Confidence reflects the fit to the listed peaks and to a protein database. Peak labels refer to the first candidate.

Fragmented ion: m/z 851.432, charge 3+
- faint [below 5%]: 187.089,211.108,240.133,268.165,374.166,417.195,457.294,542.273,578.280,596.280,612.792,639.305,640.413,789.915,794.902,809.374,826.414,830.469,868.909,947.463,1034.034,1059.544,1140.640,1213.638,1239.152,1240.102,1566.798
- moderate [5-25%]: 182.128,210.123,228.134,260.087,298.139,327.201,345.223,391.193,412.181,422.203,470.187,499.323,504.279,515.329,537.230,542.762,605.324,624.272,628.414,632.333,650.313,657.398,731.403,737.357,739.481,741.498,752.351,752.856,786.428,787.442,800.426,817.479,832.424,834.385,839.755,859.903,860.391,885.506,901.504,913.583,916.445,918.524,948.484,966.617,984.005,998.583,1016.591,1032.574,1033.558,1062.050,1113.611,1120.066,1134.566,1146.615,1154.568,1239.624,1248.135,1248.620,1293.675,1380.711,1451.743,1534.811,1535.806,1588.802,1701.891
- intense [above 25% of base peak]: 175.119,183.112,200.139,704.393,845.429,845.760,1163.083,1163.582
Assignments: 175.119: y1; 200.139: a2; 210.123: b2-H2O; 211.108: b2-NH3; 228.134: b2; 260.087: internal SDG; 298.139: b3-NH3; 374.166: y3-NH3; 391.193: y3; 412.181: b4-H2O; 417.195: b8-H2O++; 470.187: b5-NH3; 504.279: y4; 542.273: b10-H2O++; 542.762: b10-NH3++; 578.280: b11-NH3++; 605.324: y5; 639.305: b7-H2O; 704.393: y6; 752.351: b14-NH3++; 752.856: b14-NH3++ M+1; 794.902: y14++; 809.374: b15-NH3++; 817.479: y7; 845.429: p-H2O+++; 845.760: p-NH3+++; 859.903: b16-NH3++; 901.504: y8-NH3; 916.445: b17-NH3++; 918.524: y8; 947.463: b9-NH3; 948.484: y16++; 984.005: y17++; 1032.574: y9; 1062.050: y19++; 1146.615: y10; 1154.568: b11-H2O; 1163.083: y21++; 1163.582: y21++ M+1; 1293.675: y11; 1380.711: y12; 1451.743: y13; 1588.802: y14; 1701.891: y15
Peptide: QVSDGVAH(+57.02)IHASFNNTIVTITDR, probable, 90%
Elemental formula: C109H174N34O37 | Calculated mass: 2551.2779 Da | Bonds covered: 18 of 22 | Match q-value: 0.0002 | Residues the ladder does not order: Q1-V2, S3-D4, G5-V6, T21-D22

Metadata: Experimental condition: method: data-dependent acquisition. Enzyme used for proteolysis: trypsin. Fragmentation | HCD.